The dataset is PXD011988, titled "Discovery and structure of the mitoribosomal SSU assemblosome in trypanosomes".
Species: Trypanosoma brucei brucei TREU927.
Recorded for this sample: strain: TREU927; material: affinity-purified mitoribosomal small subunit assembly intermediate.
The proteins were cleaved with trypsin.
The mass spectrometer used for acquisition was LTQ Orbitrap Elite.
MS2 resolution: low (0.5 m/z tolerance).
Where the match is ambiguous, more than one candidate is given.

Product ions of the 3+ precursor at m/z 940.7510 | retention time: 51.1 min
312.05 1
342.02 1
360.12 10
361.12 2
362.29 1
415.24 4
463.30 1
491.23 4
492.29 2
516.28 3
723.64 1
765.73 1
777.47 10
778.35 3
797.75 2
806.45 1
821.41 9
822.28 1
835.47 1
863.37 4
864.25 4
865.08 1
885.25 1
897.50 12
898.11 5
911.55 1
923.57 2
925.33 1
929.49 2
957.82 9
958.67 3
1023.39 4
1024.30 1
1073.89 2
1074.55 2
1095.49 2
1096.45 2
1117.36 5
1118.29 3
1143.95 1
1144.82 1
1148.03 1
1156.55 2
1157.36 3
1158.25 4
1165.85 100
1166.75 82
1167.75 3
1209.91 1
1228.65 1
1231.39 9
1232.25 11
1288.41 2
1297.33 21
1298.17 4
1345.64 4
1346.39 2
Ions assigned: 360.12 (b3), 361.12 (b3 iso1), 491.23 (b4), 516.28 (y4), 777.47 (y22³⁺), 821.41 (y23³⁺), 863.37 (y16²⁺), 897.50 (y25³⁺), 957.82 (y18²⁺), 1095.49 (b10), 1096.45 (b10 iso1), 1117.36 (y21²⁺), 1165.85 (y22²⁺), 1231.39 (y23²⁺)
Peptide: MPMMPSTMGMGGPMRPMGPTPMNQVR - 90%
Modifications: none; Molecular formula: C115H194N34O32S8; Theoretical neutral mass: 2819.2364 Da; Bonds covered: 7 of 25; Taxon: Trypanosoma brucei; Order not fixed by the main ion series: P2-M3, S6-M8, G9-M10, G11-M22, N23-R26